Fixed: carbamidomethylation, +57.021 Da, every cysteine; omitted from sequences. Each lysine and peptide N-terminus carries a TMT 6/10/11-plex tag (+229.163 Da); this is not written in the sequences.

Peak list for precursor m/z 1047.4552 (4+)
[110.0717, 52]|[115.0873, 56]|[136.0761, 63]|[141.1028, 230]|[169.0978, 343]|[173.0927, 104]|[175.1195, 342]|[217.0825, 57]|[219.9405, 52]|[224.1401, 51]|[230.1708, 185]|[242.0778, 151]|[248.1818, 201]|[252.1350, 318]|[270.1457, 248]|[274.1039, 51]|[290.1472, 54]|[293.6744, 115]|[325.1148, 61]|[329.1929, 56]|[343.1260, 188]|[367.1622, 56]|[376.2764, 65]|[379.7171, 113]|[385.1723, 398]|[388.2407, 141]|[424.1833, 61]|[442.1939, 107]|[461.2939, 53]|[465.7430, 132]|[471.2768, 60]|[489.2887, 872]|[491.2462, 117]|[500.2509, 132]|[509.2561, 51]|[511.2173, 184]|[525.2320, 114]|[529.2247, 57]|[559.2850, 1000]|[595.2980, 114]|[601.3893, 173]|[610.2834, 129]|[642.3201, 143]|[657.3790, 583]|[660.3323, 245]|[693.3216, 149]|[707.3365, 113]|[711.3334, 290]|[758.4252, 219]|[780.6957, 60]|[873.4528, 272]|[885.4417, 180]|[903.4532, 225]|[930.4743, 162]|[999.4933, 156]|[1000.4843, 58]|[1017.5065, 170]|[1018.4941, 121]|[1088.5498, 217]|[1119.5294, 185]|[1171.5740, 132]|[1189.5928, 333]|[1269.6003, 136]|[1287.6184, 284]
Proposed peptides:
#1 SATPATDGSATPATDGSVT(+79.97)PATDGS(+79.97)IT(+79.97)PATDGSVTPATDR, probability 25%
#2 SATPATDGSATPATDGSVT(+79.97)PAT(+79.97)DGSIT(+79.97)PATDGSVTPATDR, probability 20%
#3 SATPATDGSATPATDGS(+79.97)VTPATDGS(+79.97)IT(+79.97)PATDGSVTPATDR, probability 10%
#4 SATPATDGSATPAT(+79.97)DGSVTPATDGS(+79.97)IT(+79.97)PATDGSVTPATDR, probability 5%
Same sequence; the site is what is uncertain.
Neutral mass: 4185.792 Da
Peak annotations under the best match:
- y5, 559.2850
- b3, 489.2887
- b5, 657.3790
- internal PATD, 385.1723
- internal PA, 169.0978
- y1, 175.1195
- b11, 1189.5928
- internal ATP-H2O, 252.1350
- y13, 1287.6184
- b7, 873.4528
- internal ATP, 270.1457
- y6, 660.3323
- internal PA-CO, 141.1028
- y9, 903.4532
- b6, 758.4252
- b10, 1088.5498
- y11, 1119.5294
- intact tag, 230.1708
- y9-H2O, 885.4417
- b9, 1017.5065
- b8, 930.4743
- b9-H2O, 999.4933
- y6-H2O, 642.3201
- b2, 388.2407
- y13-H2O, 1269.6003
- b11-H2O, 1171.5740
- internal PATDG, 442.1939
- internal AT, 173.0927
- b3-H2O, 471.2768
- internal PATDGS, 529.2247
- internal TD, 217.0825
- y2, 290.1472
- a3, 461.2939
- internal TDG, 274.1039

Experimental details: Sample organism: Mus musculus. Cleaved with trypsin. Precursor fragmentation: HCD.